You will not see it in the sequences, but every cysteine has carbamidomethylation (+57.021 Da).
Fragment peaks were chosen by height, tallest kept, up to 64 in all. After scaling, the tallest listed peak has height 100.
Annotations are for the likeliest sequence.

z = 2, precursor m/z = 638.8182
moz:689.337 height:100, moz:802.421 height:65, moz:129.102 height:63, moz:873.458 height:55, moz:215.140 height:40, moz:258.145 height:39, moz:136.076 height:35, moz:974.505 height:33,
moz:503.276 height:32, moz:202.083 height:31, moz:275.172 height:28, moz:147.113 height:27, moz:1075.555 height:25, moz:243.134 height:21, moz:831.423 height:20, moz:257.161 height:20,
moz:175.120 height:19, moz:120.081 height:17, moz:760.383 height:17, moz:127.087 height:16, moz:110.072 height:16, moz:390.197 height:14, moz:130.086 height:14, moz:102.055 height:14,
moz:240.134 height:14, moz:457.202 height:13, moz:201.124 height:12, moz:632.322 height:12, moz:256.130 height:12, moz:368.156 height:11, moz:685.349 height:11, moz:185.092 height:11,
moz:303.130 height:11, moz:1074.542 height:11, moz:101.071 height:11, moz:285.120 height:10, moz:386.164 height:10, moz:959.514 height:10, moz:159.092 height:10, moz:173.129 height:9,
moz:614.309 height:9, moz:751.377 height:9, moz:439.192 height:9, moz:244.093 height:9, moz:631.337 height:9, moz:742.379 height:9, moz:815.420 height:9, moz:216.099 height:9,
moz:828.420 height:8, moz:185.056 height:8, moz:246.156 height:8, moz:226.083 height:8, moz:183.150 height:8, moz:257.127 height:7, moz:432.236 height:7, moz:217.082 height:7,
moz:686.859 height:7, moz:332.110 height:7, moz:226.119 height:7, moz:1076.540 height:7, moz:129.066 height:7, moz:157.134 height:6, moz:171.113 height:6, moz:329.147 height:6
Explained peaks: 175.120 is y(1) +R, 246.156 is y(2) +A, 432.236 is y(3) +W, 503.276 is y(4) +A, 632.322 is y(5) +E, 689.337 is y(6) +G, 802.421 is y(7) +I, 873.458 is y(8) +A, 974.505 is y(9) +T, 1075.555 is y(10) +T, 202.083 is b(2) +SN, 303.130 is b(3) +T, 614.309 is y(5)-H2O, 185.056 is b(2)-NH3, 285.120 is b(3)-H2O, 386.164 is b(4)-H2O, 457.202 is b(5)-H2O, 171.113 is int IG, 216.099 is int NT, 102.055 is imm(E), 159.092 is imm(W)
Proposed peptides: {"SNTTAIGEAWAR": "firm"}
Mass error: +0.8 ppm; Intensity explained: 43%; Bond coverage: 10 of 11; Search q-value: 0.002; Observed mass: 1275.622 Da

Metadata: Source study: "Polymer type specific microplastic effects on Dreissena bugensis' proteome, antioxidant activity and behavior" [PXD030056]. This one is from Dreissena rostriformis bugensis. Recorded for this sample: material: digestive gland. Cleavage enzyme: trypsin. Which instrument? Q Exactive HF-X.